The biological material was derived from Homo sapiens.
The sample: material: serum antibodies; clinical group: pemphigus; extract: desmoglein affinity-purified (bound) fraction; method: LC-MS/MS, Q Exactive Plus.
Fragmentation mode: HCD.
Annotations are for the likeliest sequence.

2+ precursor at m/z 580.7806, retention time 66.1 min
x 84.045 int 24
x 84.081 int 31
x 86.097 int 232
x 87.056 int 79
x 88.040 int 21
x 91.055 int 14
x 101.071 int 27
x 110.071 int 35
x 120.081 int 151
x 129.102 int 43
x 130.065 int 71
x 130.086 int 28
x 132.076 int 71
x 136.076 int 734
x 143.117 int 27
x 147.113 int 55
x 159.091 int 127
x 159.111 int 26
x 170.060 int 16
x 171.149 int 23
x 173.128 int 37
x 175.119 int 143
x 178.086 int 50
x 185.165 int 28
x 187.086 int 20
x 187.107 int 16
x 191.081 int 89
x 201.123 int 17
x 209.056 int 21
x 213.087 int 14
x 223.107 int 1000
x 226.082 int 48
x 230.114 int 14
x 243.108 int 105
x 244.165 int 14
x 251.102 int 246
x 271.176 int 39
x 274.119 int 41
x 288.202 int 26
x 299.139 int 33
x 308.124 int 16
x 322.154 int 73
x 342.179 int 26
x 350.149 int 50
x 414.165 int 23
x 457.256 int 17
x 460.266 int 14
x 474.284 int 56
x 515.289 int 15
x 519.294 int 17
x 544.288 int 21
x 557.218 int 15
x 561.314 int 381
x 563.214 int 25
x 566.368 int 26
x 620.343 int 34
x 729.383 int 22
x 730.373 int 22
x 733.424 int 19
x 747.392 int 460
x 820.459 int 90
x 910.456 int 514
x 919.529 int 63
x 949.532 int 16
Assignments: {"L/I immonium": 86.097, "Y immonium": 136.076, "W immonium": 159.091, "y1+": 175.119, "a2+": 223.107, "b2+": 251.102, "y2-NH3+": 271.176, "int(WS)": 274.119, "y2+": 288.202, "int(YW-CO)": 322.154, "int(YW)": 350.149, "b3+": 414.165, "y3-NH3+": 457.256, "y3+": 474.284, "y4-NH3+": 544.288, "y4+": 561.314, "y5-H2O+": 729.383, "y5-NH3+": 730.373, "y5+": 747.392, "y6+": 910.456}
Rank 1: SYYWSWIR
Match confidence: confident
PTMs: none; Error: +1.3 ppm; Intensity explained: 72%; Bond coverage: 6 of 7; Neutral mass: 1159.547 Da; Order taken from the database: S1-Y2